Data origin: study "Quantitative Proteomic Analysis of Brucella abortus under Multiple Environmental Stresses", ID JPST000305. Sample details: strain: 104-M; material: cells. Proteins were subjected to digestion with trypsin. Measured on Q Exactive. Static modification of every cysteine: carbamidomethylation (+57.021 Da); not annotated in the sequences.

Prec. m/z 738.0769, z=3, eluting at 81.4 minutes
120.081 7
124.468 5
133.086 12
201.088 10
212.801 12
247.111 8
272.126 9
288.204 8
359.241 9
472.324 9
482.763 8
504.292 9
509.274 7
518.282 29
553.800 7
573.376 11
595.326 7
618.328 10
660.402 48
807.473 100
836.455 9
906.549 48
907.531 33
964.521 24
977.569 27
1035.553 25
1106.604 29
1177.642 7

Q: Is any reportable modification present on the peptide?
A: None to report.

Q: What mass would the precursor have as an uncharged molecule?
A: Evaluating 3 × (m/z − 1.00728) gives 2211.209 Da.

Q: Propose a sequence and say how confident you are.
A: SSIGHLLGAAGAAEAVFSTLAIR
Posterior probability: 0.99

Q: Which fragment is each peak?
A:
288.204 y2
359.241 y3
472.324 y4
573.376 y5
660.402 y6
807.473 y7
906.549 y8
977.569 y9
1177.642 y11
595.326 b6
836.455 b9
964.521 b11
482.763 b11(2+)
1035.553 b12
518.282 b12(2+)
1106.604 b13
553.800 b13(2+)
618.328 b14(2+)
509.274 b12-18(2+)
201.088 internal AE
272.126 internal AAE
120.081 immonium F

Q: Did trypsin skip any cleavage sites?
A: Missed sites: 0.